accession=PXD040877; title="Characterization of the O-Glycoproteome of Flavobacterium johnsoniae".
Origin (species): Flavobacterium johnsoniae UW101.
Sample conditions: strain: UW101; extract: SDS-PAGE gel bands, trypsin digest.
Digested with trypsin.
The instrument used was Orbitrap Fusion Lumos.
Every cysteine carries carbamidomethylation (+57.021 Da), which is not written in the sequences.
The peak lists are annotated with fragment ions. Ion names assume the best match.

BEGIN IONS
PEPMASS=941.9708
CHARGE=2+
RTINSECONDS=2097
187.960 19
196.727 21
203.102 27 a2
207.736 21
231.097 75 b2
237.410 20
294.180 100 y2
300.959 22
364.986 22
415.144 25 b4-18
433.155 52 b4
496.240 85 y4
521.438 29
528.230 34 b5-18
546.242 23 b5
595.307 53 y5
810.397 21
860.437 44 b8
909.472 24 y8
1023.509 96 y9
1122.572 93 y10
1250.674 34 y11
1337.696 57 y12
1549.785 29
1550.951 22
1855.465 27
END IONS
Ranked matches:
#1 TESDLSKVNTNVVSDFK, 0.99
Chemical formula: C80H131N21O31
Monoisotopic mass: 1881.9320 Da
Matched intensity: 76%
Protein: Conserved hypothetical membrane protein (Fjoh_2450, A5FH48)
Residues: 580-596
Species: Flavobacterium johnsoniae
Neutral mass: 1881.927 Da
Order not shown by the fragments: T1-E2, S3-D4, T10-V12, S14-D15, F16-K17